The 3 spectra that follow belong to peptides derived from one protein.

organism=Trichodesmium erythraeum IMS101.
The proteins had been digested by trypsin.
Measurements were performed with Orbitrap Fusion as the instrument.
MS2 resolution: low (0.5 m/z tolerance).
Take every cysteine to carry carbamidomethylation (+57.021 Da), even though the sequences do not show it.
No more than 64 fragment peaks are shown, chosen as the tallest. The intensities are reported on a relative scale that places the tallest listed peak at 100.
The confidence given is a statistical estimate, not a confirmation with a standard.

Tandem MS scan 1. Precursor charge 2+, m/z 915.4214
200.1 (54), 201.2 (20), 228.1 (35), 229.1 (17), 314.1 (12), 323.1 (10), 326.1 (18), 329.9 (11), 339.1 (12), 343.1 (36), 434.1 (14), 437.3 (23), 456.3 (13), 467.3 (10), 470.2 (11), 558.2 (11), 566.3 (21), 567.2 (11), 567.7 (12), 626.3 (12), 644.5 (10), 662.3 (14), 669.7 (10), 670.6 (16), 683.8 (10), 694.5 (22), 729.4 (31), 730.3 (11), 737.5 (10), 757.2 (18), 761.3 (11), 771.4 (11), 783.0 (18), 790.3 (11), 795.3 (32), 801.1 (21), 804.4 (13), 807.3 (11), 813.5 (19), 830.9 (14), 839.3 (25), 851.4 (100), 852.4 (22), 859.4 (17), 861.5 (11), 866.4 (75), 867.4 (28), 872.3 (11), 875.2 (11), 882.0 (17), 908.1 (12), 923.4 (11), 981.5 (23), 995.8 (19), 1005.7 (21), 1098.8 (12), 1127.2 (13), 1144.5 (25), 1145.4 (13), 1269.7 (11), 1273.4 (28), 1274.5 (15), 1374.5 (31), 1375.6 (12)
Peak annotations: y3 = 437.3; y4 = 566.3; y5 = 729.4; y6 = 866.4; y7 = 981.5; y8 = 1144.5; y9 = 1273.4; y10 = 1374.5; b2 = 228.1; b3 = 343.1; b4 = 456.3; b3-NH3 = 326.1; a2 = 200.1; y5 13C = 730.3; y6 13C = 867.4; y8 13C = 1145.4; y9 13C = 1274.5
Peptide: NIDLTEYDHYEVYR (confidence 0.99)

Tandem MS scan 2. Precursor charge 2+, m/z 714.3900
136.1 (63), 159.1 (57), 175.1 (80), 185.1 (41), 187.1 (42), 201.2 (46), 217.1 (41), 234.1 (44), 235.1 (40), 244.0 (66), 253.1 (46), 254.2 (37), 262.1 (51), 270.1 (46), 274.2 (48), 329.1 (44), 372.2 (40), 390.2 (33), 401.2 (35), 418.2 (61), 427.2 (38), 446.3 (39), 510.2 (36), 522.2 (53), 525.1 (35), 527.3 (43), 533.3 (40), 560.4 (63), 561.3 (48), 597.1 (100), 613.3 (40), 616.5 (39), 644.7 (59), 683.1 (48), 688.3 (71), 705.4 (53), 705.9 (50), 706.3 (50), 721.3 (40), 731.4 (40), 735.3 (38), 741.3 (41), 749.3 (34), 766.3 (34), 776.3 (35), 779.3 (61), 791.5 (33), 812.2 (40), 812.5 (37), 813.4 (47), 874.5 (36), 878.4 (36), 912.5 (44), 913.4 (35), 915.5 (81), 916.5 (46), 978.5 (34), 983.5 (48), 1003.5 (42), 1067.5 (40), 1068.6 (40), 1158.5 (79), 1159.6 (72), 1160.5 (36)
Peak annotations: y1 = 175.1; y3 = 418.2; y8 = 915.5; y10 = 1158.5; b2 = 270.1; b7 = 812.5; b10 = 1067.5; b2-NH3 = 253.1; p-H2O 2+ = 705.4; imm(W) = 159.1; y8 13C = 916.5; y10 13C = 1159.6
Peptide: IRNEGLEVVGWR (confidence 0.99)

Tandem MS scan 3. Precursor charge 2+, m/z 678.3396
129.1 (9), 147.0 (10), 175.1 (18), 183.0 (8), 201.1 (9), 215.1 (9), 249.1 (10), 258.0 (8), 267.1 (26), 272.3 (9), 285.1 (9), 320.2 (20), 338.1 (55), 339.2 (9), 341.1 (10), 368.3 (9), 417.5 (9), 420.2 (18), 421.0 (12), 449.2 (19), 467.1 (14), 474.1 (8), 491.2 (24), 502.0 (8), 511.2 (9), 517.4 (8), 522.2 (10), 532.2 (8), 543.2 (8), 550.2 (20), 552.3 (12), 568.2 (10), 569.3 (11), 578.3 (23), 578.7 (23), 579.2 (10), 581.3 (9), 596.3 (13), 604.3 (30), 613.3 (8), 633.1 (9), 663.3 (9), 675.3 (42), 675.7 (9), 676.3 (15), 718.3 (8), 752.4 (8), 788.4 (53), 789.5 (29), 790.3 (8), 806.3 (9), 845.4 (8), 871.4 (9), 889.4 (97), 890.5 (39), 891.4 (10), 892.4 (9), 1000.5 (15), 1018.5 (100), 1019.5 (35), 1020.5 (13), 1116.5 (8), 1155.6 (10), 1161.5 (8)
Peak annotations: y1 = 175.1; y3 = 420.2; y4 = 491.2; y5 = 604.3; y6 = 675.3; y7 = 788.4; y8 = 889.4; y9 = 1018.5; y10 = 1155.6; y10 2+ = 578.3; b2 = 201.1; b3 = 338.1; b4 = 467.1; b5 = 568.2; b7 = 752.4; y4-NH3 = 474.1; y8-H2O = 871.4; y9-H2O = 1000.5; b2-H2O = 183.0; b3-H2O = 320.2; b4-H2O = 449.2; b5-H2O = 550.2; b6-H2O = 663.3; y7 13C = 789.5; y8 13C = 890.5; y9 13C = 1019.5
Peptide: EAHETLAIAMNR (confidence 0.99)

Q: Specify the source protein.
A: glutamate synthase (ferredoxin) (Tery_0466, Q119A1).